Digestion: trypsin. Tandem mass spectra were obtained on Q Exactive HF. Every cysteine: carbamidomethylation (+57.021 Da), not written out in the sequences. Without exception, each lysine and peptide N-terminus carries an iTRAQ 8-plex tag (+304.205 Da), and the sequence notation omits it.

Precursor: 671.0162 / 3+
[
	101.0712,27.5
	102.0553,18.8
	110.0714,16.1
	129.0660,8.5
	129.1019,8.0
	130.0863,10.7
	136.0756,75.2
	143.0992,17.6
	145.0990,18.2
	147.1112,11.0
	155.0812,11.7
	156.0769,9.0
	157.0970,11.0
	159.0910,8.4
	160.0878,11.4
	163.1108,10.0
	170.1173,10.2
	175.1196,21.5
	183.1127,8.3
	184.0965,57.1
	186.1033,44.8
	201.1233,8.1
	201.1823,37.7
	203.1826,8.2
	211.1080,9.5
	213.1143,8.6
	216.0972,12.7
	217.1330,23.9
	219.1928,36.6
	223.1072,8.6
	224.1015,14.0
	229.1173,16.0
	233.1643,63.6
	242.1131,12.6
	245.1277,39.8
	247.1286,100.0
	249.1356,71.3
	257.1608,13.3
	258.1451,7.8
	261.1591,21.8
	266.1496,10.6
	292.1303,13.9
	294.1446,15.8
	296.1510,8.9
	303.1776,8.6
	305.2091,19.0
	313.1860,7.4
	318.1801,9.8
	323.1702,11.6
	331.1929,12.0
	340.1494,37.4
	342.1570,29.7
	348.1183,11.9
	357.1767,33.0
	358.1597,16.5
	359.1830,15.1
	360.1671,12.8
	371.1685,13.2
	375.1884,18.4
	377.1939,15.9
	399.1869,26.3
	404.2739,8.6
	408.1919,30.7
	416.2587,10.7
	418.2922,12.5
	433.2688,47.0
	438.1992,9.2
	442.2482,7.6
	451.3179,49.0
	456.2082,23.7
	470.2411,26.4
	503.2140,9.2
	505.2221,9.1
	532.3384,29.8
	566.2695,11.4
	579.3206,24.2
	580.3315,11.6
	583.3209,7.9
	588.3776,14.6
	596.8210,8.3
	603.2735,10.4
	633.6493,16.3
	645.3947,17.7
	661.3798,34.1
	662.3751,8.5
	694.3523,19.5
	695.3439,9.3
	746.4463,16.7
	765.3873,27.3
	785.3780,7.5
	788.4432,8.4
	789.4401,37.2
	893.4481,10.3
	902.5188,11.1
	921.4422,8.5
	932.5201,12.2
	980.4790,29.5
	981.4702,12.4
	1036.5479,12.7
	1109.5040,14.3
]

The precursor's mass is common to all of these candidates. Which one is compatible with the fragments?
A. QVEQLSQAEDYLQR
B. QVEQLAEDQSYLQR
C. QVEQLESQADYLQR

Selected: C, QVEQLESQADYLQR. The matched b and y ions number 11 for A, 10 for B and 14 for C.

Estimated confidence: 0.99
Ions assigned:
y1 175.1196
y2 303.1776
y3 416.2587
y4 579.3206
y5 694.3523
y6 765.3873
y7 893.4481
y8 980.4790
y9 1109.5040
b1 433.2688
b2 532.3384
b3 661.3798
b4 789.4401
b5 902.5188
internal-VEQ 357.1767
imm(Q) 101.0712
imm(E) 102.0553
imm(Y) 136.0756